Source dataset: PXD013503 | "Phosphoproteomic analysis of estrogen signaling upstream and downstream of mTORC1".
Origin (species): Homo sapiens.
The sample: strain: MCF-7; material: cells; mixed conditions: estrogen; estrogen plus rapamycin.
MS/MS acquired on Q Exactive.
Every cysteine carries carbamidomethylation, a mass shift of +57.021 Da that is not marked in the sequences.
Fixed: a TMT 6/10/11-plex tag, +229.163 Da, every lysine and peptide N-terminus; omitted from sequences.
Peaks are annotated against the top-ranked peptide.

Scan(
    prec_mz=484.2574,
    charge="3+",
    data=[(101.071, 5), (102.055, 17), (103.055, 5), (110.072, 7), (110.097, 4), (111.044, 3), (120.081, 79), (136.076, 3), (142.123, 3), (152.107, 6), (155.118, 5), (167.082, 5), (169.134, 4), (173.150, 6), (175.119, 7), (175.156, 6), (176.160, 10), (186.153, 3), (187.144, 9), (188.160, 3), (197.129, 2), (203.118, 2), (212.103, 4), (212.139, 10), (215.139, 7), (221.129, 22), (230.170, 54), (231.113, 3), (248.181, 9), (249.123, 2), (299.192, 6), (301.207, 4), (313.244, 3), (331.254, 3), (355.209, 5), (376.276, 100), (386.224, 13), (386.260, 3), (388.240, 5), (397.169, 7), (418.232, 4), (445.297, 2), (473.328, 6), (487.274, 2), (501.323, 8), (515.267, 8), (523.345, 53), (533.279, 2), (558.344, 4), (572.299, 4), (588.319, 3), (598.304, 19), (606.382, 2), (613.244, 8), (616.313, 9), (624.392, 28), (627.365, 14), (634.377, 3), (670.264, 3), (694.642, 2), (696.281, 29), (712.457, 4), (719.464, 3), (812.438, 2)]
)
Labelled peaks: imm(E) = 102.055, imm(F) = 120.081, int TL-CO = 187.144, int TL-H2O = 197.129, int TL = 215.139, int TF-CO = 221.129, intact tag = 230.170, int TF-H2O = 231.113, int TF = 249.123, y1 = 376.276, b2-H3PO4 = 386.224, b1 = 397.169, b3-H3PO4 = 515.267, y2 = 523.345, y3-H2O = 606.382, b3 = 613.244, b4-H3PO4 = 616.313, y3 = 624.392, b4-H2O = 696.281, y4-H2O = 719.464
Leading candidate: S(+79.97)SETLTFK
Confidence in the match: 0.90
Next best: SS(+79.97)ETLTFK, probability 0.05
Calculated monoisotopic mass: 1449.7522 Da
Precursor mass error: -1.3 ppm
Intensity explained: 67%
Bonds covered: 5 of 7
Protein: DNA methyltransferase 1-associated protein 1 (DMAP1, Q9NPF5)
Location: 41-48
Taxon: Homo sapiens
Measured neutral mass: 1449.750 Da
Order not shown by the fragments: S2-E3, T4-L5